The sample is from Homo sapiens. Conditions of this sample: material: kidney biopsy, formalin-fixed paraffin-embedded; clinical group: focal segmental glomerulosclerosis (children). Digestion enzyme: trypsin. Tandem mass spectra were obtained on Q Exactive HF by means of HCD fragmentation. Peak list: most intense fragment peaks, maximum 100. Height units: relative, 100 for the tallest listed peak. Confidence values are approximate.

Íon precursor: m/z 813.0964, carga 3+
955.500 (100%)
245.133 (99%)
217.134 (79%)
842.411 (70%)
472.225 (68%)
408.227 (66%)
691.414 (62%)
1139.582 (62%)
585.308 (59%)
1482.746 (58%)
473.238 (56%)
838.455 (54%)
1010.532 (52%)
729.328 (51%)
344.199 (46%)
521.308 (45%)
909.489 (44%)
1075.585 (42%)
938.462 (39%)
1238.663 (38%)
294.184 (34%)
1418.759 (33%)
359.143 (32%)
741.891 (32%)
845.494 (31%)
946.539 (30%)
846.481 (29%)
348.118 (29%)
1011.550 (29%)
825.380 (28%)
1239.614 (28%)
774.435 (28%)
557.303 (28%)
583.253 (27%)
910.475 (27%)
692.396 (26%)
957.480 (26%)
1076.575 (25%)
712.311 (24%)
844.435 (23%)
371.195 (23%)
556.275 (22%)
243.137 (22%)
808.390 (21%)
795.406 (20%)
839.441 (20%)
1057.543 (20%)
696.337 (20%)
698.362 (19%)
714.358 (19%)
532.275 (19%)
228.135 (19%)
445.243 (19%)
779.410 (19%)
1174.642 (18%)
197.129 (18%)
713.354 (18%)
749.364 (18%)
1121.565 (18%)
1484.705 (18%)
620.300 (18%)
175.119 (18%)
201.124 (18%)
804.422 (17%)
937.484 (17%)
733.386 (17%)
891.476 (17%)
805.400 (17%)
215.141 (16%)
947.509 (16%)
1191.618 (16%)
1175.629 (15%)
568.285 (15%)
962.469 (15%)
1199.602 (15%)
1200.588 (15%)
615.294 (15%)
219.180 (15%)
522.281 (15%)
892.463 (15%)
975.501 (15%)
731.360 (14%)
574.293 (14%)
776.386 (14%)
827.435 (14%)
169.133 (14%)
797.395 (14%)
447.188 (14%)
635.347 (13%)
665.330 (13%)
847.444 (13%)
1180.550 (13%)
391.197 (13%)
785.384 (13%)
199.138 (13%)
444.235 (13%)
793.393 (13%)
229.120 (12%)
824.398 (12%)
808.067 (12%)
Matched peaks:
  215.141 a2
  243.137 b2
  294.184 y2
  344.199 internal PFV
  371.195 b3
  391.197 y3-NH3
  408.227 y3
  472.225 internal PM(ox)NL
  521.308 y4
  574.293 internal PFVET
  585.308 internal PM(ox)NLI
  615.294 b5
  665.330 b6-CH4SO
  691.414 y6
  712.311 b6-NH3
  729.328 b6
  733.386 y13-NH3(2+)
  741.891 y13(2+)
  824.398 b7-H2O
  825.380 b7-NH3
  838.455 y7
  842.411 b7
  845.494 y8-CH4SO
  892.463 y8-NH3
  909.489 y8
  937.484 b8-H2O
  938.462 b8-NH3
  946.539 y9-CH4SO
  955.500 b8
  1010.532 y9
  1075.585 y10-CH4SO
  1121.565 y10-H2O
  1139.582 y10
  1199.602 b10
  1238.663 y11
  1482.746 y13
Peptide candidates:
#1 LEQPM(ox)NLIPFVETAM(ox)GLLNFK	secure, 99%
Mods: oxidation on M5 and oxidation on M15; Elemental formula: C111H177N25O32S2; Monoisotopic mass: 2436.2433 Da; Precursor error: +9.9 ppm; Matched intensity: 49%; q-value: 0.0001; From protein: Citramalyl-CoA lyase, mitochondrial (CLYBL, Q8N0X4); Taxon: Homo sapiens; Precursor neutral mass: 2436.267 Da